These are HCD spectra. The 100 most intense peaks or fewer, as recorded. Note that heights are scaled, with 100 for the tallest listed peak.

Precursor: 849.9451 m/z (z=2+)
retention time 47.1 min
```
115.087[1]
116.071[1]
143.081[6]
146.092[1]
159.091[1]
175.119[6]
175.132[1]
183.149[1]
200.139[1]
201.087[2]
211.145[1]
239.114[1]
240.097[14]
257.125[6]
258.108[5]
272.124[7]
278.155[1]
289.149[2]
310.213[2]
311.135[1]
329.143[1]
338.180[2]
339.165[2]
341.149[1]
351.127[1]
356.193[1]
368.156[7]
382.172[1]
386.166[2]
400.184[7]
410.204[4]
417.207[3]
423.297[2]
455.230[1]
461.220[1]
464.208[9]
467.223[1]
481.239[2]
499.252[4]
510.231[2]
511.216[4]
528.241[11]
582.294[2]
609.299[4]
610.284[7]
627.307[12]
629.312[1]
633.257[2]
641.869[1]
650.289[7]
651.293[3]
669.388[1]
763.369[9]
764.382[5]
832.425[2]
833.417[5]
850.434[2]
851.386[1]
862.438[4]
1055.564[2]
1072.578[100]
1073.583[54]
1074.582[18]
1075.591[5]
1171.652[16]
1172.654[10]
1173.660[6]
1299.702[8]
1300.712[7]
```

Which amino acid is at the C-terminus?
Residue: arginine (R).

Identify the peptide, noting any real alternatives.
AAEQQVPLVLWSSDR, very strong

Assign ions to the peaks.
115.087 -> a2 | 143.081 -> b2 | 159.091 -> immonium W | 175.119 -> y1 | 183.149 -> internal PL-CO | 201.087 -> internal AE | 211.145 -> internal PL | 240.097 -> internal EQ-H2O | 257.125 -> internal QQ | 258.108 -> internal EQ | 272.124 -> b3 | 310.213 -> internal VPL | 311.135 -> internal AEQ-H2O | 329.143 -> internal AEQ | 356.193 -> internal QQV | 368.156 -> internal EQQ-H2O | 382.172 -> b4-H2O | 386.166 -> internal EQQ | 400.184 -> b4 | 423.297 -> internal PLVL | 464.208 -> y4 | 510.231 -> b5-H2O | 511.216 -> b5-NH3 | 528.241 -> b5 | 609.299 -> b6-H2O | 610.284 -> b6-NH3 | 627.307 -> b6 | 633.257 -> y5-NH3 | 650.289 -> y5 | 651.293 -> y5 M+1 | 763.369 -> y6 | 862.438 -> y7 | 1072.578 -> y9 | 1073.583 -> y9 M+1 | 1074.582 -> y9 M+2 | 1075.591 -> y9 M+3 | 1171.652 -> y10 | 1172.654 -> y10 M+1 | 1173.660 -> y10 M+2 | 1299.702 -> y11 | 1300.712 -> y11 M+1

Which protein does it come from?
V-type proton ATPase subunit S1 (ATP6AP1, Q15904), residues 40 to 54.

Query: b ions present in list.
b2, b3, b4, b5 and b6.

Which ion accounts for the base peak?
The peak at m/z 1072.578 is y9: the last 9 residues (PLVLWSSDR), charge 1+.

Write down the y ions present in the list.
y1, y4, y5, y6, y7, y9, y10 and y11.